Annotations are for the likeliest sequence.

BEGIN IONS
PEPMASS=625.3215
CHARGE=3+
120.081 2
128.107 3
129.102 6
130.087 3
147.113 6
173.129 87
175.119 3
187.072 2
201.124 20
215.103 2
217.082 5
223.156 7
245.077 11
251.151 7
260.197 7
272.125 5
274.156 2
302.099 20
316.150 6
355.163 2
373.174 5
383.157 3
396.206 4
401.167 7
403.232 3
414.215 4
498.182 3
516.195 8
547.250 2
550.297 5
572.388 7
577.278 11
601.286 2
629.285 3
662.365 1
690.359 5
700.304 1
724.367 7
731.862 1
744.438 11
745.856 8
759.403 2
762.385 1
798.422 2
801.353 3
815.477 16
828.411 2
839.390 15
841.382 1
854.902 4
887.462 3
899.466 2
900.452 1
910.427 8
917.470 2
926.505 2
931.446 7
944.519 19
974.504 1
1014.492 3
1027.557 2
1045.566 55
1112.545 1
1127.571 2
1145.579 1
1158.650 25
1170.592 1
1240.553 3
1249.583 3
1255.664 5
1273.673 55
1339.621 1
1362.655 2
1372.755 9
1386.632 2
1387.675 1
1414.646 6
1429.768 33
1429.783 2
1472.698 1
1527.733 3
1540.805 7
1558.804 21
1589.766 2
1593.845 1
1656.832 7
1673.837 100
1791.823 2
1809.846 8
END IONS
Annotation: y1+ +K 147.113 | y2+ +L 260.197 | y5+ +RGV 572.388 | y7+ +GD 744.438 | y8+ +A 815.477 | y9+ +E 944.519 | y10+ +T 1045.566 | y11+ +I 1158.650 | y12+ +D 1273.673 | y13+ +V 1372.755 | y14+ +G 1429.768 | y15+ +E 1558.804 | y16+ +D 1673.837 | b2+ +TV 201.124 | b3+ +D 316.150 | b6+ +EGV 601.286 | y1-H2O+ 129.102 | y1-NH3+ 130.087 | y9-H2O+ 926.505 | y10-H2O+ 1027.557 | y12-H2O+ 1255.664 | y15-H2O+ 1540.805 | y16-H2O++ 828.411 | a2+ 173.129 | int(EG) 187.072 | int(VD) 215.103 | int(DE-CO) 217.082 | int(DE) 245.077 | int(GVD) 272.125 | int(DEG) 302.099 | int(VDEG) 401.167
Shortlist:
- TVDEGVDITEAGDRGVLK (99%)
Chemical formula: C78H132N22O31
Share of listed intensity explained: 73%
Neutral mass: 1872.943 Da

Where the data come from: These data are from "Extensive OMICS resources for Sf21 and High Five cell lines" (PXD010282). Organisms in this study: Spodoptera frugiperda and Trichoplusia ni. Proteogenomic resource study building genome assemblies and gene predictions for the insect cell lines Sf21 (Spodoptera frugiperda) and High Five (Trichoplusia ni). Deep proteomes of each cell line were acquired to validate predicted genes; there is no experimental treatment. Conditions of this sample: strain: High Five; material: cells; extract: tryptic peptides, high pH reversed-phase prefractionated; method: MaxQuant Andromeda peak list, HCD FTMS. Peptides were produced with trypsin as the protease. These are deconvoluted peaks, so an ion of higher charge, the precursor included, can appear at its 1+ m/z.